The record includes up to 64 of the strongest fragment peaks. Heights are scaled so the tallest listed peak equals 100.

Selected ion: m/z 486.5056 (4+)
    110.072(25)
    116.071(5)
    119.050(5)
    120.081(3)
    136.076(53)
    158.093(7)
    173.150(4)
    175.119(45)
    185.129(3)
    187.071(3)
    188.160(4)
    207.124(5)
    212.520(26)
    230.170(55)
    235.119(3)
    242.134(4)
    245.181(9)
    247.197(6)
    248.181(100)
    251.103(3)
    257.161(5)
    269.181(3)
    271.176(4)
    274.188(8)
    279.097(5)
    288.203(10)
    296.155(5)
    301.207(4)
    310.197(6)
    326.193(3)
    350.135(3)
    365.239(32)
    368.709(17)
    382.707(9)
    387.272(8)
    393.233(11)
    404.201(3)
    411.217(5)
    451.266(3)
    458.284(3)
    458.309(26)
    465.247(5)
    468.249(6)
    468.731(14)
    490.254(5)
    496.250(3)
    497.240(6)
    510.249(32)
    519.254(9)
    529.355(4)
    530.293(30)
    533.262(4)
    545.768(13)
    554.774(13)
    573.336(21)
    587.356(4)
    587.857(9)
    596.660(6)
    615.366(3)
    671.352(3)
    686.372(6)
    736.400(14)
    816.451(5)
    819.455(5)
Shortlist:
  [TMT6plex]-YHPHGDTAVYDALVR, probability 99%
Elemental formula: C85[13C]4H132N23[15N]O25; Monoisotopic mass: 1941.9900 Da; Explained intensity: 60%; Protein match: DNA gyrase subunit A (gyrA, Q31RN3); Position in protein: 76-90; Taxon: Synechococcus elongatus; Measured neutral mass: 1941.993 Da
Identified fragments: {"110.072": "imm H", "136.076": "imm Y", "158.093": "y1-NH3", "175.119": "y1", "185.129": "internal AL", "187.071": "internal DA", "207.124": "internal HP-CO", "230.170": "cleaved tag", "235.119": "internal HP", "251.103": "internal YD-CO", "257.161": "y2-NH3", "274.188": "y2", "279.097": "internal YD", "350.135": "internal YDA", "365.239": "a1", "382.707": "b4(2+)", "387.272": "y3", "393.233": "b1", "411.217": "b5(2+)", "458.309": "y4", "468.731": "b6(2+)", "510.249": "b7-H2O(2+)", "519.254": "b7(2+)", "530.293": "b2", "545.768": "b8-H2O(2+)", "554.774": "b8(2+)", "573.336": "y5", "736.400": "y6"}

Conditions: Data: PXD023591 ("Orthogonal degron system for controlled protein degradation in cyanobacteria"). Derived from Synechococcus elongatus PCC 7942 = FACHB-805. Acetone precipitation, TFE-assisted reduction/alkylation, trypsin/LysC digestion, C18 StageTip cleanup, TMT labelling and pooling; nanoLC C18 125-min gradient on Q Exactive HF-X, top-15 HCD DDA. Sample conditions: strain: PCC 7942; method: TMT labelling, nanoLC-MS/MS Q Exactive HF-X, HCD DDA; mixed conditions: uninduced, 2 h induced, 4 h induced degron system (3 replicates each). Proteins were subjected to digestion with trypsin.